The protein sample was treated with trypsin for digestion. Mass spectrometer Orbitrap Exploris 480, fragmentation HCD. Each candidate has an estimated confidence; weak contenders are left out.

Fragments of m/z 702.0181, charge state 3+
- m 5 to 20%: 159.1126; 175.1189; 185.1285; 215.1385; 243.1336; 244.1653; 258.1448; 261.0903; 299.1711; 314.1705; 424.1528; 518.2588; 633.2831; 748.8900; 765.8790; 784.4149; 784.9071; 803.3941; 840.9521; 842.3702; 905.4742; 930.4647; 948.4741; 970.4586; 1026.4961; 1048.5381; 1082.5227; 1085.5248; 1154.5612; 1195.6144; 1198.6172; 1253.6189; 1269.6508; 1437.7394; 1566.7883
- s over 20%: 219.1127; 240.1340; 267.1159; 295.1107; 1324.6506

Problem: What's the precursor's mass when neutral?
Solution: 2103.032 Da; that is (m/z − 1.00728) times 3.

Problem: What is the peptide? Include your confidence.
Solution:
* YMELAVQALHDAFELEKP [high, 99%]

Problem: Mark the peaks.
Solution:
185.1285 → int. LA
215.1385 → int. EL-CO
219.1127 → int. AF
240.1340 → int. EK-H2O
243.1336 → int. EL
244.1653 → y2
258.1448 → int. EK
261.0903 → int. ME
267.1159 → a2
295.1107 → b2
299.1711 → int. AVQ
314.1705 → int. ELA
424.1528 → b3
748.8900 → y13++
784.4149 → y14++
840.9521 → y15++
905.4742 → y16++
930.4647 → y8-H2O
948.4741 → y8
1085.5248 → y9
1198.6172 → y10
1269.6508 → y11
1324.6506 → b12-H2O